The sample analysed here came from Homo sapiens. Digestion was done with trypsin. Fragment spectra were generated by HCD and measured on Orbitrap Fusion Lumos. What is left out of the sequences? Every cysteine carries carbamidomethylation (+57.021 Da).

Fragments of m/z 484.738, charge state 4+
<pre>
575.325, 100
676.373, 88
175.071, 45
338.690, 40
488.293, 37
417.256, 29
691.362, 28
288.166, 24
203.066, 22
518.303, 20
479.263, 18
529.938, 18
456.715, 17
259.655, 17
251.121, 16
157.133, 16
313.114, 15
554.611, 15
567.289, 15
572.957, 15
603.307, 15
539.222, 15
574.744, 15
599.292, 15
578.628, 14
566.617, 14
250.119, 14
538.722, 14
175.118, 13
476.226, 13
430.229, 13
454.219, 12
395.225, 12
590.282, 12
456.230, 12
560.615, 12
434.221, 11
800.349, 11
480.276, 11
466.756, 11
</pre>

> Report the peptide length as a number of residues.
Residues: 16.

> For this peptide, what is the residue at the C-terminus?
R = arginine.

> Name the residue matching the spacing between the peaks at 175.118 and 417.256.
Difference 242.138, in line with lysine (K) with a diglycine remnant of ubiquitin (residue mass 242.138).

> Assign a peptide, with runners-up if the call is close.
DSQEEEKTEALTSAK[+114.0429]R, secure, 99%

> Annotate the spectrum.
175.118: y1
417.256: y2
488.293: y3
575.325: y4
288.166: y4++
676.373: y5
338.690: y5++
578.628: y14+++
434.221: y14++++
203.066: b2
538.722: b9++
313.114: b3-H2O
175.071: a2
430.229: int(KTEA)
539.222: b9++ iso1